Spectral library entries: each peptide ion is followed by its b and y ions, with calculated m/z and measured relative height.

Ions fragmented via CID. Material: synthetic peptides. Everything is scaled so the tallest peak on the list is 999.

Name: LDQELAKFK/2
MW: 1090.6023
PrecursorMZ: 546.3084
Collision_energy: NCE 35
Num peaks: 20
229.118 87 b2
247.160 1 y4 2+
294.181 210 y2
303.702 6 y5 2+
357.177 77 b3
368.224 4 y6 2+
422.276 157 y3
432.253 999 y7 2+
473.256 13 b8 2+
486.219 170 b4
489.766 689 y8 2+
493.313 370 y4
599.304 74 b5
606.397 342 y5
670.341 139 b6
735.440 339 y6
798.436 66 b7
863.499 225 y7
945.504 208 b8
978.525 64 y8

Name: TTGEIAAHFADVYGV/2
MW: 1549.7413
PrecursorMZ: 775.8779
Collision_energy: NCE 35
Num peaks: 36
260.124 1 b3
338.171 307 y3
389.167 14 b4
391.196 2 b8 2+
437.239 38 y4
454.219 2 y8 2+
464.730 3 b9 2+
500.248 4 b10 2+
502.251 18 b5
525.256 2 y10 2+
552.266 44 y5
557.762 104 b11 2+
573.288 21 b6
581.798 4 y11 2+
607.296 389 b12 2+
623.304 22 y6
644.325 44 b7
646.320 6 y12 2+
674.830 163 y13 2+
688.828 629 b13 2+
717.338 360 b14 2+
725.354 4 y14 2+
770.372 1 y7
781.384 8 b8
907.431 36 y8
928.452 29 b9
978.468 45 y9
999.489 168 b10
1049.505 66 y10
1114.516 182 b11
1162.589 25 y11
1213.585 999 b12
1291.632 2 y12
1348.653 13 y13
1376.648 47 b13
1433.670 9 b14

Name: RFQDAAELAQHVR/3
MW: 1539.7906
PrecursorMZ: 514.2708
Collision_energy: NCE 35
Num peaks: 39
175.119 104 y1
206.127 43 y3 2+
270.156 35 y4 2+
274.135 187 b4 2+
274.187 187 y2
304.177 14 b2
305.675 140 y5 2+
309.653 60 b5 2+
345.172 61 b6 2+
362.217 340 y6 2+
409.693 118 b7 2+
411.246 413 y3
426.738 105 y7 2+
432.235 41 b3
462.257 62 y8 2+
466.235 226 b8 2+
497.775 275 y9 2+
501.754 108 b9 2+
539.305 725 y4
547.262 307 b4
555.289 14 y10 2+
565.783 4 b10 2+
610.342 934 y5
618.299 358 b5
619.318 107 y11 2+
634.313 300 b11 2+
683.847 252 b12 2+
689.337 370 b6
692.852 37 y12 2+
723.426 282 y6
818.379 999 b7
852.469 114 y7
923.506 27 y8
931.463 134 b8
994.543 2 y9
1002.500 65 b9
1109.570 2 y10
1130.559 70 b10
1237.628 1 y11

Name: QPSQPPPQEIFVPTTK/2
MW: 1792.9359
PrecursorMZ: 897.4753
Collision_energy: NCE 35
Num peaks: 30
313.151 19 b3
349.208 9 y3
441.209 53 b4
446.261 420 y4
538.262 23 b5
545.329 62 y5
580.322 27 y10 2+
635.315 14 b6
677.374 999 y12 2+
692.398 82 y6
732.367 34 b7
741.404 32 y13 2+
784.920 21 y14 2+
805.482 29 y7
833.446 77 y15 2+
860.426 22 b8
934.524 24 y8
989.469 6 b9
1062.583 11 y9
1102.553 16 b10
1159.636 76 y10
1249.621 7 b11
1256.688 199 y11
1348.690 79 b12
1353.741 613 y12
1481.800 7 y13
1546.790 2 b14
1568.832 54 y14
1647.838 9 b15
1665.885 1 y15

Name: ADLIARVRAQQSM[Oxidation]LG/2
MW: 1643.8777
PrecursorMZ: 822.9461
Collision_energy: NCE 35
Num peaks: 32
300.155 8 b3
336.159 6 y3
370.227 1 b7 2+
413.239 8 b4
423.191 9 y4
448.277 6 b8 2+
484.277 14 b5
503.261 3 y9 2+
551.249 7 y5
581.311 6 y10 2+
611.854 17 b11 2+
616.830 21 y11 2+
640.378 30 b6
655.370 24 b12 2+
673.372 12 y12 2+
679.308 25 y6
728.888 96 b13 2+
729.914 999 y13 2+
739.446 20 b7
750.345 17 y7
785.430 68 b14 2+
787.428 20 y14 2+
895.547 28 b8
906.446 12 y8
966.584 10 b9
1005.515 22 y9
1094.643 5 b10
1161.616 3 y10
1222.702 1 b11
1232.653 2 y11
1309.734 1 b12
1345.737 1 y12

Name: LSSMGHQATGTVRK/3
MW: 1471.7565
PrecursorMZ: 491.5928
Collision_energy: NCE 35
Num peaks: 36
147.113 9 y1
201.123 119 b2
252.169 22 y4 2+
280.679 9 y5 2+
288.155 19 b3
303.214 6 y2
307.142 24 b6 2+
331.203 21 y6 2+
366.722 19 y7 2+
371.171 13 b7 2+
402.282 24 y3
406.690 54 b8 2+
419.196 486 b4
430.751 41 y8 2+
457.213 74 b9 2+
476.217 101 b5
485.724 346 b10 2+
499.281 45 y9 2+
503.330 28 y4
527.791 324 y10 2+
536.248 23 b11 2+
560.352 75 y5
585.782 21 b12 2+
593.311 200 y11 2+
613.276 24 b6
636.828 999 y12 2+
661.399 55 y6
663.833 94 b13 2+
680.344 824 y13 2+
732.436 23 y7
741.335 8 b7
812.372 12 b8
860.495 12 y8
913.420 3 b9
970.441 3 b10
1170.557 1 b12

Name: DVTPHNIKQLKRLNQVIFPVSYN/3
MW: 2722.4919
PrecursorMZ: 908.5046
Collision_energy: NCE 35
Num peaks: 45
296.124 22 y2
316.150 14 b3
383.156 29 y3
389.198 3 b7 2+
413.203 7 b4
453.246 3 b8 2+
482.225 9 y4
517.275 4 b9 2+
550.262 5 b5
579.277 186 y5
637.864 14 b11 2+
664.305 22 b6
715.915 74 b12 2+
725.396 13 y12 2+
726.346 169 y6
772.457 30 b13 2+
777.389 83 b7
789.444 24 y13 2+
829.478 47 b14 2+
839.430 28 y7
893.508 71 b15 2+
910.015 1 y15 2+
938.498 5 y8
943.042 75 b16 2+
974.062 8 y16 2+
999.584 587 b17 2+
1030.604 8 y17 2+
1033.542 10 b9
1066.557 16 y9
1073.118 999 b18 2+
1121.645 17 b19 2+
1146.627 20 b10
1156.155 25 y19 2+
1171.179 437 b20 2+
1180.600 28 y10
1204.682 91 y20 2+
1214.695 165 b21 2+
1255.206 23 y21 2+
1274.722 9 b11
1296.226 87 b22 2+
1304.740 49 y22 2+
1430.823 3 b12
1449.785 3 y12
1657.950 1 b14
1885.077 1 b16

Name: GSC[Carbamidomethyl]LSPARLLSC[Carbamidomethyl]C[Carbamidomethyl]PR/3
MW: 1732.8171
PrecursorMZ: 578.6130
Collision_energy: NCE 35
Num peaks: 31
175.119 11 y1
272.172 29 y2
305.091 53 b3
340.136 37 y5 2+
396.678 41 y6 2+
415.203 22 b8 2+
418.175 104 b4
432.202 48 y3
453.220 16 y7 2+
471.745 71 b9 2+
505.208 145 b5
528.287 335 b10 2+
566.789 546 y9 2+
571.803 373 b11 2+
592.233 63 y4
602.260 44 b6
615.316 707 y10 2+
651.818 55 b12 2+
658.832 999 y11 2+
673.297 41 b7
679.265 272 y5
715.374 577 y12 2+
780.360 32 b14 2+
792.349 33 y6
795.389 179 y13 2+
829.398 21 b8
838.905 21 y14 2+
905.433 12 y7
942.483 15 b9
1055.567 9 b10
1302.629 1 b12

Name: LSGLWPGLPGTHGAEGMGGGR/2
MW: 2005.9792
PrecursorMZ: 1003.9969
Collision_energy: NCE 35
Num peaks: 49
289.162 1 y3
346.183 7 y4
371.229 12 b4
464.706 9 y10 2+
477.224 10 y5
534.245 69 y6
543.741 6 y12 2+
557.308 120 b5
592.267 135 y13 2+
637.338 4 b13 2+
648.809 13 y14 2+
654.361 14 b6
663.288 24 y7
677.320 31 y15 2+
711.382 42 b7
725.846 829 y16 2+
734.325 19 y8
737.378 3 b15 2+
791.346 119 y9
818.886 316 y17 2+
824.466 225 b8
831.409 5 b17 2+
859.920 2 b18 2+
888.430 4 b19 2+
903.939 103 y19 2+
916.941 6 b20 2+
921.519 8 b9
928.405 84 y10
947.455 26 y20 2+
978.541 6 b10
1029.453 17 y11
1079.588 14 b11
1086.474 25 y12
1183.527 999 y13
1216.647 55 b12
1273.669 12 b13
1296.611 59 y14
1344.706 21 b14
1353.633 58 y15
1450.686 769 y16
1473.749 52 b15
1530.770 4 b16
1636.765 33 y17
1661.810 18 b17
1718.832 5 b18
1749.849 1 y18
1775.853 3 b19
1806.870 2 y19
1832.875 6 b20

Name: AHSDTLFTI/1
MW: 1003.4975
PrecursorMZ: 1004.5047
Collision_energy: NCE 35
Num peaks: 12
296.135 9 b3
380.218 7 y3
411.162 42 b4
493.302 1 y4
512.210 67 b5
594.350 4 y5
625.294 490 b6
709.377 21 y6
772.362 999 b7
796.409 25 y7
873.410 718 b8
933.468 23 y8

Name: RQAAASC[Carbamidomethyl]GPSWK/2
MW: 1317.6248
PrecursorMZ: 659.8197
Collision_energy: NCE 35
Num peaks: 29
285.167 56 b2
293.159 12 b6 2+
333.192 300 y2
356.204 127 b3
373.174 12 b7 2+
401.685 54 b8 2+
411.184 10 y7 2+
420.224 60 y3
427.241 175 b4
450.211 38 b9 2+
482.221 19 y9 2+
493.727 52 b10 2+
498.278 429 b5
517.277 266 y4
574.298 347 y5
581.769 15 y11 2+
585.310 284 b6
586.767 131 b11 2+
734.329 226 y6
745.341 410 b7
802.362 723 b8
821.361 253 y7
892.398 126 y8
899.415 91 b9
963.435 71 y9
986.447 999 b10
1034.472 115 y10
1162.531 180 y11
1172.527 599 b11